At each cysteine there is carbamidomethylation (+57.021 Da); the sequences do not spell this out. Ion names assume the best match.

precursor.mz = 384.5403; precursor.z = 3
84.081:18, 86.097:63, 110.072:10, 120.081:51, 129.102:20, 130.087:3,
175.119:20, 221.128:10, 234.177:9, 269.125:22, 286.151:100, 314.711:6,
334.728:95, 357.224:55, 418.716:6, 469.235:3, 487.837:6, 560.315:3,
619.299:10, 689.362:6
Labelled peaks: 286.151 = y2-H2O, 86.097 = imm L/I, 120.081 = imm F, 175.119 = y1, 84.081 = imm K-NH3, 689.362 = y6, 418.716 = y7++, 560.315 = y5, 469.235 = y8++
Leading candidate: LTTFEAKGER
Match confidence: confident, 99%
PTMs: none
Theoretical neutral mass: 1150.5982 Da
Mass error: +0.7 ppm
Protein's organism: Pseudomonas putida
Neutral mass: 1150.599 Da

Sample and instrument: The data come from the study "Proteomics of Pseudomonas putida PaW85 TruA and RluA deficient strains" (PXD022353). The sample under study is from Pseudomonas putida KT2440. Sample conditions: strain: PaW85 (KT2440 isogenic); material: whole cells; genotype: rluA deletion; medium: M9 glucose + casamino acids; time: mid-log phase. Protease: trypsin. Spectra from LTQ Orbitrap XL.